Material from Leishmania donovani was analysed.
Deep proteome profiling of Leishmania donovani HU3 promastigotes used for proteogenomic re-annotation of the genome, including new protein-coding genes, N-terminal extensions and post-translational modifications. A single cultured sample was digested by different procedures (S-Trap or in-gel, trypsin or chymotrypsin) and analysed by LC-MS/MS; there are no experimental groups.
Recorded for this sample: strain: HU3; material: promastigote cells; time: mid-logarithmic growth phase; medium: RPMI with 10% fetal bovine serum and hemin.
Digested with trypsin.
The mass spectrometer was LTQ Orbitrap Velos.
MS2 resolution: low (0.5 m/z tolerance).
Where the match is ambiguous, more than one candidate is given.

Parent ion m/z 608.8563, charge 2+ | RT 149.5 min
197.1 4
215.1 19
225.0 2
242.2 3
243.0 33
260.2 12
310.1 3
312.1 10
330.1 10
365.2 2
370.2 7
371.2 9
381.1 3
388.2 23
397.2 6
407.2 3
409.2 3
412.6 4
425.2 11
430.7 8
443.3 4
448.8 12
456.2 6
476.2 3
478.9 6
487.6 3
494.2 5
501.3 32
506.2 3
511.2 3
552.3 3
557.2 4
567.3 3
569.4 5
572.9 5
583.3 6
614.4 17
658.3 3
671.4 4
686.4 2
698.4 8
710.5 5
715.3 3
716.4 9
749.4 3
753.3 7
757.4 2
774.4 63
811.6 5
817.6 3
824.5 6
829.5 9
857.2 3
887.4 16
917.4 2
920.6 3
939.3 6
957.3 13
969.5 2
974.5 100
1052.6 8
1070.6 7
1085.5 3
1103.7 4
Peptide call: LESLC(+57.02)ILQLK (secure)
Explained intensity: 71%; Bond coverage: 9 of 9; Source protein: serine--tRNA ligase (CGC20_30630, A0A3S5H6H8); Position in protein: 96-105; Taxon: Leishmania donovani; Order taken from the database: none
What each peak is:
197.1 4 n/a
215.1 19 a(2)
225.0 2 b(2)-18
242.2 3 y(2)-18
243.0 33 b(2)
260.2 12 y(2)
310.1 3 n/a
312.1 10 b(3)-18
330.1 10 b(3)
365.2 2 n/a
370.2 7 y(3)-18
371.2 9 y(3)-17
381.1 3 n/a
388.2 23 y(3)
397.2 6 n/a
407.2 3 n/a
409.2 3 n/a
412.6 4 n/a
425.2 11 b(4)-18
430.7 8 n/a
443.3 4 b(4)
448.8 12 n/a
456.2 6 n/a
476.2 3 n/a
478.9 6 n/a
487.6 3 n/a
494.2 5 n/a
501.3 32 y(4)
506.2 3 n/a
511.2 3 n/a
552.3 3 y(9)(2+)
557.2 4 n/a
567.3 3 n/a
569.4 5 n/a
572.9 5 n/a
583.3 6 n/a
614.4 17 y(5)
658.3 3 n/a
671.4 4 n/a
686.4 2 n/a
698.4 8 b(6)-18
710.5 5 n/a
715.3 3 n/a
716.4 9 b(6)
749.4 3 n/a
753.3 7 n/a
757.4 2 y(6)-17
774.4 63 y(6)
811.6 5 n/a
817.6 3 n/a
824.5 6 n/a
829.5 9 b(7)
857.2 3 n/a
887.4 16 y(7)
917.4 2 n/a
920.6 3 n/a
939.3 6 n/a
957.3 13 n/a
969.5 2 n/a
974.5 100 y(8)
1052.6 8 b(9)-18
1070.6 7 b(9)
1085.5 3 n/a
1103.7 4 y(9)